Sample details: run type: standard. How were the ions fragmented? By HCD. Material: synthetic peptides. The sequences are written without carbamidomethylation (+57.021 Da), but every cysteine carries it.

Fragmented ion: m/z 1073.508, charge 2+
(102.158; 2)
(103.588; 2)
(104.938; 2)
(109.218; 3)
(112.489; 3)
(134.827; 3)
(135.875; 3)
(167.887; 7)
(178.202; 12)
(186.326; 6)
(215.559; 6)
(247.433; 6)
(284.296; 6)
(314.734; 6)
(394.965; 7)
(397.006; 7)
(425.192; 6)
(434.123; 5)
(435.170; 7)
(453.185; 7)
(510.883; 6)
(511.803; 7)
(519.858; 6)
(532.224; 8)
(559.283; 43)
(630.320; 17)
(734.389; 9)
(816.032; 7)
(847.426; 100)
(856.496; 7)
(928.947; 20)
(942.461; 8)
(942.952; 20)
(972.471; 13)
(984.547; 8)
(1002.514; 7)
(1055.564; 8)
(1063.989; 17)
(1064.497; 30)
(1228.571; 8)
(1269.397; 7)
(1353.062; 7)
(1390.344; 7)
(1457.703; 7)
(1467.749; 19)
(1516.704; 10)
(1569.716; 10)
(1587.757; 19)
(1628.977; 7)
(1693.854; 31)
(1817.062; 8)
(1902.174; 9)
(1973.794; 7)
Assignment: MASYPEPEDAAGALLAPETGR
Probability correct: 90%
Other candidates: n/a
Modified residues: none; Bonds covered: 9 of 20; Precursor neutral mass: 2145.001 Da; Residues whose order the peaks leave open: M1-A2, P5-E6, P7-A10, G12-A13, P17-R21
Annotation: 847.43 is y17++, 559.28 is y5, 1693.85 is y17, 1064.50 is precursor-H2O++, 928.95 is y18++, 1587.76 is b16, 1467.75 is y15, 630.32 is y6, 972.47 is y19++, 1516.70 is b15, 1569.72 is b16-H2O, 734.39 is y15++, 1055.56 is y11, 984.55 is y10, 532.22 is b5-H2O, 856.50 is y8, 435.17 is b4-H2O, 453.19 is b4